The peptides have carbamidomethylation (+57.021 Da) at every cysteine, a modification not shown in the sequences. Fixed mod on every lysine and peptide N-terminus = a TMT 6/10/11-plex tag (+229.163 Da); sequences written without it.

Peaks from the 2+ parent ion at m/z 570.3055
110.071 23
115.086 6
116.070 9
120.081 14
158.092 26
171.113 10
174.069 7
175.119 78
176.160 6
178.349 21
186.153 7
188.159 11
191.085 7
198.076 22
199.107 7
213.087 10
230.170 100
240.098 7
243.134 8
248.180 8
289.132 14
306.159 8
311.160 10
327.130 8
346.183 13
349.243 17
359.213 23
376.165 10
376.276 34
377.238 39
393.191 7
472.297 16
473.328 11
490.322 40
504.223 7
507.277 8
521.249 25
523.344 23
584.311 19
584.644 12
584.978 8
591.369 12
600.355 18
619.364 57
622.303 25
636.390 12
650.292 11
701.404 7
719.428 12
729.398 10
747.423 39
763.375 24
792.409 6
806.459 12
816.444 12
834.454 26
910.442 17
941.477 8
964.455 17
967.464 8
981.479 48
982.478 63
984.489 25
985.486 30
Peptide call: FLEQSMR
Conf.: secure
Elemental formula: C47[13C]4H83N12[15N]O14S | Calculated monoisotopic mass: 1138.6008 Da | Share of listed intensity explained: 48% | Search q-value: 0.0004 | Neutral mass: 1138.596 Da | Order not fixed by the main ion series: none
Peaks accounted for: 230.170 = cleaved tag | 175.119 = y1+ | 619.364 = b3+ | 490.322 = b2+ | 377.238 = b1+ | 747.423 = b4+ | 158.092 = y1-NH3+ | 834.454 = b5+ | 521.249 = y4+ | 763.375 = y6+ | 349.243 = a1+ | 120.081 = immonium F | 289.132 = y2-NH3+ | 816.444 = b5-H2O+ | 719.428 = a4+ | 591.369 = a3+ | 806.459 = a5+ | 650.292 = y5+ | 376.165 = y3-NH3+ | 306.159 = y2+ | 504.223 = y4-NH3+ | 393.191 = y3+

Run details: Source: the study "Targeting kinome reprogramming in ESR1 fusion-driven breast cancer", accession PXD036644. Organisms in this study: Homo sapiens and Mus musculus. Conditions of this sample: material: patient-derived xenograft tumor; clinical group: ER-positive breast cancer; fraction: 04. The proteins were cleaved with trypsin. Instrument used: LTQ Orbitrap. Fragmentation used: HCD.